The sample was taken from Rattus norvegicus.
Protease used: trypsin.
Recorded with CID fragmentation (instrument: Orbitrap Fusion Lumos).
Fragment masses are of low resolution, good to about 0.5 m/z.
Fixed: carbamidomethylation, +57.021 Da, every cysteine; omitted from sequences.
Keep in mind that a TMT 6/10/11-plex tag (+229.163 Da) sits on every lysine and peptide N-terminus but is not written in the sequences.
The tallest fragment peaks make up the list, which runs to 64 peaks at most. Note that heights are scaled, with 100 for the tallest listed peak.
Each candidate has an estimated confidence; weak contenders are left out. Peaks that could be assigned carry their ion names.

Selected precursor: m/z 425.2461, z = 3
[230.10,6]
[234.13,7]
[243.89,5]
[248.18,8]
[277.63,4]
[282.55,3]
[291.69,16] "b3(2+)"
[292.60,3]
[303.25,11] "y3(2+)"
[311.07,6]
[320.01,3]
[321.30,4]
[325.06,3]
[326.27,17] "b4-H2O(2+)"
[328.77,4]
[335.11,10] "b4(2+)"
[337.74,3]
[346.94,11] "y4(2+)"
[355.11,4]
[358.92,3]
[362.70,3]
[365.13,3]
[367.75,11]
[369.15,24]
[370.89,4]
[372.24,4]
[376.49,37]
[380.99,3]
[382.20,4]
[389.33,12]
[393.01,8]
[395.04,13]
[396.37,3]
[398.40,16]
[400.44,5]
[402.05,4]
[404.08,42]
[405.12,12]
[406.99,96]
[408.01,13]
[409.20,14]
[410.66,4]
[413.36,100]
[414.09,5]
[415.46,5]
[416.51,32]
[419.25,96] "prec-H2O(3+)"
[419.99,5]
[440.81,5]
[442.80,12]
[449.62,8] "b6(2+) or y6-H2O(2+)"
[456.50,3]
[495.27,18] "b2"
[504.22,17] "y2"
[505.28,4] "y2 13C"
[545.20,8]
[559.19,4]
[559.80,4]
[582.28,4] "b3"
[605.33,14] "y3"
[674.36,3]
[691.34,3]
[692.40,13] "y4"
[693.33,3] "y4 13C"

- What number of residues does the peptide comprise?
  It contains 7 residues.

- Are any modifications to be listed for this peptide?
  None to report.

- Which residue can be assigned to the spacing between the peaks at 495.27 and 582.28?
  A residue mass of 87.03, that of serine (S), matches the observed gap of 87.01.

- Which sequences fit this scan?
  QHSSTQK (0.90)

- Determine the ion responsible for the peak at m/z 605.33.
  The peak at m/z 605.33 is assigned to y3, which represents the last 3 residues (TQK), charge 1+.